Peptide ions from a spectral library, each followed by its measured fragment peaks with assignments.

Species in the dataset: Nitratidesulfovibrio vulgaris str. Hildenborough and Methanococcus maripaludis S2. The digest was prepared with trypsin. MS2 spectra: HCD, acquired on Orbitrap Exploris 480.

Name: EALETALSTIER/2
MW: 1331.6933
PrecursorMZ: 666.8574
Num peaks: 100
102.055 77 a1
104.053 28
110.072 73
113.277 17
113.286 24
120.081 147
129.103 87
136.076 80
147.114 20
155.082 45
157.135 39 int(AL-CO)
173.093 173 a2
175.120 104 y1
183.077 105 b2-H2O
183.149 18
185.094 17
185.129 31 int(AL)
201.064 18
201.088 410 b2
201.125 24 int(LS)
213.089 45 int(ET-H2O)
215.140 77 int(TI)
228.138 16
231.097 21 int(ET)
243.135 190 int(LE)
268.165 71
272.173 60
278.116 17
283.146 59
284.126 23 int(ETA-H2O)
286.179 15 a3
287.139 16 y2-NH3
296.162 133 b3-H2O
302.137 18 int(ETA)
304.164 51 y2
314.172 144 b3
326.172 67 int(LET-H2O)
344.185 47 int(LET)
355.162 18
397.211 40
415.221 55 a4
417.245 58 y3
425.204 51 b4-H2O
436.752 14 y8-H2O^2+
443.216 66 b4
468.248 28
486.259 26
492.264 22
498.267 60
502.225 16
508.244 86
516.266 29 a5
518.296 141 y4
519.283 31
526.252 79 b5-H2O
536.277 34
544.261 20 b5
548.318 15
551.277 26
553.267 17
557.811 66 y10-H2O^2+
569.307 24
579.279 96
587.320 35 y5-H2O
597.286 69 b6-H2O
604.813 17
605.328 614 y5
615.314 58
626.361 55
648.846 49
657.863 17
700.391 18
712.878 19
718.412 609 y6
728.378 17
741.387 35
788.410 15
789.263 19
789.451 611 y7
811.413 49
829.438 57
846.467 25
854.472 25
861.931 18
862.432 32
872.489 41 y8-H2O
890.498 999 y8
894.494 25
903.544 17
911.443 16
925.513 21
974.502 35
982.534 48
1001.533 122 y9-H2O
1019.542 607 y9
1019.820 16
1071.549 135
1095.634 23
1114.611 28 y10-H2O
1132.627 156 y10
Confidence: 0.99

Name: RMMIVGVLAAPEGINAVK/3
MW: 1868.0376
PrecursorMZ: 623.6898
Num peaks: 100
102.055 159 immonium E
104.053 166 immonium M
110.072 155
120.081 223
129.103 723 y1-H2O
130.087 102 y1-NH3
136.076 294
143.119 89
147.113 374 y1
159.093 188
159.114 352 y3^2+
170.060 85
173.129 396
185.129 87
185.165 100
187.108 351
199.109 92
201.087 92
201.124 228
213.087 215
227.104 131
228.134 164
244.108 112
244.167 144
247.076 90
260.198 92
282.182 95
284.172 226
298.151 172
315.173 147
326.172 99
344.685 111 b6^2+
394.222 222 b7^2+
397.206 95 int(PEGI)
414.236 539 y8^2+
415.206 159
431.261 120 y4
444.226 110
449.761 134 y9^2+
450.760 221 b8^2+
486.252 210
503.284 131
505.276 90
558.297 106
582.291 116 int(PEGINA)
599.336 226
601.362 233 y6
602.358 208
607.330 80
614.864 151
615.355 262
655.347 99
664.366 80
675.389 220
681.361 128
687.705 87
688.364 574 b6
693.376 388
701.402 134
712.408 120 y7-H2O
713.394 166 y7-NH3
715.435 198
725.423 81
726.444 159
730.410 94 y7
731.396 126
741.360 164
742.360 197
755.416 263
759.430 144
782.937 109 y16-NH3^2+
783.428 103
787.433 999 b7
804.424 291
811.963 110
825.397 80
827.462 986 y8
833.452 111
839.512 100
869.481 104
872.512 94
876.976 352
880.476 96
898.504 218 y9
900.518 267 b8
933.521 258
943.568 98
957.501 144
958.498 149
969.528 186 y10
971.559 202 b9
991.033 109
991.528 229
1003.590 105
1005.574 80
1027.533 124
1028.529 290
1039.564 323
1040.542 179
1042.594 151 b10
Confidence: 0.99